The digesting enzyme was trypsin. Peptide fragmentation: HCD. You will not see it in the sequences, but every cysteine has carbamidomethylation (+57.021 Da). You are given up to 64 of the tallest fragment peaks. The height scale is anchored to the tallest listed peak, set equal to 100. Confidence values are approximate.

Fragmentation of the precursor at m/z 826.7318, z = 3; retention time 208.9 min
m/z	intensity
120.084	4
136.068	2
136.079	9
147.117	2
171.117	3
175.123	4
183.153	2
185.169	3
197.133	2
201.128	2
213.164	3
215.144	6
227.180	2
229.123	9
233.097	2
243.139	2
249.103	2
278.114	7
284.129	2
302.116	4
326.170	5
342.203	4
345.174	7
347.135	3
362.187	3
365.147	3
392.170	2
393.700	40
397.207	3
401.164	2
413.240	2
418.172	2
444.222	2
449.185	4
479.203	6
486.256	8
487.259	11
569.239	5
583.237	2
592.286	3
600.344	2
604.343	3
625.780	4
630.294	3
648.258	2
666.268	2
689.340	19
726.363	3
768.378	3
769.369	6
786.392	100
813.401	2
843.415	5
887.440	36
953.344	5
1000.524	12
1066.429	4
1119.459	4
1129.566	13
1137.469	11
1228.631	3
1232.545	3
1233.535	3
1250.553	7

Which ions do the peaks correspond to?
b2+ = 278.114; int. LVE = 342.203; y6++ = 345.174; b3-H2O+ = 347.135; b3+ = 365.147; y3+ = 392.170; y7++ = 393.700; int. GN(+0.98)DI = 401.164; int. DIAL = 413.240; b4-H2O+ = 418.172; y8++ = 444.222; y4+ = 479.203; y5+ = 592.286; b6-H2O+ = 648.258; b6+ = 666.268; y6+ = 689.340; y7-H2O+ = 768.378; y7-NH3+ = 769.369; y7+ = 786.392; y8+ = 887.440; b9+ = 953.344; y9+ = 1000.524; b10+ = 1066.429; b11-H2O+ = 1119.459; y10+ = 1129.566; b11+ = 1137.469; y11+ = 1228.631; b12-H2O+ = 1232.545; b12-NH3+ = 1233.535; b12+ = 1250.553

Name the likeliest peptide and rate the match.
YNSATEGN(+0.98)DIALVEITPPISCGR, probability 99%

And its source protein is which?
Acrosin (ACR, P10323), residues 134 to 156.